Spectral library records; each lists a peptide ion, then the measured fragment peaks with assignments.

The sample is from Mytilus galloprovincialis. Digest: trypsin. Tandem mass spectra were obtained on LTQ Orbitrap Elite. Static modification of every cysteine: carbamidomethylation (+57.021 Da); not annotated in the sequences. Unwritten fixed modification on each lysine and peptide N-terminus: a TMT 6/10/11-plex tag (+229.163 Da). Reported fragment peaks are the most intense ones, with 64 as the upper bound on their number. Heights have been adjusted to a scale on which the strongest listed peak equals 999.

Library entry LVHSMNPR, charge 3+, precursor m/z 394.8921
104.052 16 M immonium
110.071 999 H immonium
112.087 22 R-NH3 immonium
115.086 19
116.071 17
120.081 22
136.076 34
140.082 23
143.081 35
158.092 43 y1-NH3
175.119 95 y1
188.159 28
191.085 47 int SM-CO
219.080 19 int SM
230.150 23
230.170 324 cleaved tag
253.242 294
255.145 234 y2-NH3
255.248 25
255.261 280
257.255 257
259.261 24
261.269 393
272.171 139 y2
293.124 22
315.259 212 a1
335.135 44
342.270 24
343.254 566 b1
349.305 24
352.162 19
369.188 79 y3-NH3
376.275 32
386.214 65 y3
414.327 134 a2
429.089 16
442.322 628 b2
459.311 36
517.255 160 y4
551.387 21 a3
558.380 15
579.380 31 b3
586.275 26 y5-H2O
596.359 19
604.287 437 y5
614.271 28
629.418 34
630.420 103
632.428 86
723.334 25 y6-H2O
741.343 24 y6
840.414 22 y7
866.528 22
868.534 48
870.525 24
872.545 40
874.539 19
876.313 17
1055.761 15
1087.443 16
1096.628 17
1117.286 15
1170.219 18
1193.476 18
Confidence: near certain